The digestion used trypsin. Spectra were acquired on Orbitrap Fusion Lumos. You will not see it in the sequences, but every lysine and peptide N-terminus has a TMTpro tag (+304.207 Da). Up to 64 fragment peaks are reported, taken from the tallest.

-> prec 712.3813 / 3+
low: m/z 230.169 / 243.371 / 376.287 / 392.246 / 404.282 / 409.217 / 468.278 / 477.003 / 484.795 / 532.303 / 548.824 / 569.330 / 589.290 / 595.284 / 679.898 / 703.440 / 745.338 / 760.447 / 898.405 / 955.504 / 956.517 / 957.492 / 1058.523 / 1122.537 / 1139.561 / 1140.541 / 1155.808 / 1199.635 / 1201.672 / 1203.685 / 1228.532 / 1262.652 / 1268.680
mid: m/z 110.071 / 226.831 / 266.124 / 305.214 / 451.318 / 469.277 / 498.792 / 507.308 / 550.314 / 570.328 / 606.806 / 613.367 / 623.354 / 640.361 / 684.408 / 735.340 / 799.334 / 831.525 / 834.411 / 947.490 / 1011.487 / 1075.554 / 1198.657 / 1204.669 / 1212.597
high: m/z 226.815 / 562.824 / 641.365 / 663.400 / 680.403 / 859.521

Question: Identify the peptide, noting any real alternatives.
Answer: {"SGTLPVHQIVGM[+15.9949]GEAYR": "almost certain, 99%"}

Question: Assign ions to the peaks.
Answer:
  663.400 b4
  859.521 b6
  562.824 b8^2
  834.411 y8-CH4SO
  110.071 Imm-H
  1075.554 y10-CH4SO
  498.792 b7^2
  947.490 y9-CH4SO
  735.340 y7-CH4SO
  550.314 b3
  799.334 y7
  1011.487 y9
  831.525 a6
  305.214 tag ion
  595.284 y5
  898.405 y8
  1139.561 y10
  532.303 b3-H2O
  409.217 y3
  1122.537 y10-NH3
  760.447 b5
  392.246 b1

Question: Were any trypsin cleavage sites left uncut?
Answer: It has none.

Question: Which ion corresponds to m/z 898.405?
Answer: The peak at m/z 898.405 comes from y8, that is, the last 8 residues (VGMGEAYR), charge 1+.

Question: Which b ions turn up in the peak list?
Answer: b1, b3, b4, b5, b6, b7 and b8.

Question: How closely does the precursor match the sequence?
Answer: Against the calculated m/z of 712.3795, the error is +2.6 ppm.